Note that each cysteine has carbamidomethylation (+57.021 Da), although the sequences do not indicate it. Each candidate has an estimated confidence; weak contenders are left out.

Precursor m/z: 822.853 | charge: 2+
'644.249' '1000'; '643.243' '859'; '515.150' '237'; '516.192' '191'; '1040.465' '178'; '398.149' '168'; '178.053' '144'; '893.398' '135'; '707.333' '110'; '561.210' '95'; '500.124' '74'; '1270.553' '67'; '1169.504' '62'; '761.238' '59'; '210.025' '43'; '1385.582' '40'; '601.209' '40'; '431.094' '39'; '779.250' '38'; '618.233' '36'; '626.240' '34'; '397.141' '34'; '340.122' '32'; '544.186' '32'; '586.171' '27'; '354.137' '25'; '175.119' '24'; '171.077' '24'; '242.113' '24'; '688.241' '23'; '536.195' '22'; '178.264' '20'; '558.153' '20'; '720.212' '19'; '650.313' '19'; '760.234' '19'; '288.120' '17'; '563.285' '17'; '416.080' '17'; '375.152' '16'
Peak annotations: y10 at 1040.465, y9 at 893.398, y7 at 707.333, y12 at 1270.553, y11 at 1169.504, y13 at 1385.582, y1 at 175.119, b2-H2O at 171.077, b3-H2O at 242.113, y6 at 650.313, y5 at 563.285, b4 at 375.152
Match: STADTEFADGSTTGER
ID confidence: 99%
Modified residues: none; Theoretical neutral mass: 1643.6911 Da; Share of listed intensity explained: 18%; Bonds covered: 9 of 15; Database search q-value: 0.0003; Protein match: 3'-5' RNA helicase YTHDC2 (Ythdc2, B2RR83); Residues: 1216-1231; Observed mass: 1643.691 Da

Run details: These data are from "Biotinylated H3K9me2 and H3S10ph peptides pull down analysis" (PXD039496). Material from Mus musculus was analysed. Conditions of this sample: strain: EGFP-SSC cell line; material: spermatogonial stem cell lysate; treatment: H3S10ph peptide bait; time: 48 h differentiation co-culture; extract: biotin-streptavidin peptide pull-down, on-bead digest. The proteins were cleaved with trypsin. The instrument used was Orbitrap Fusion Lumos. Processing: isotope clusters collapsed and converted to charge 1; other peaks left as measured.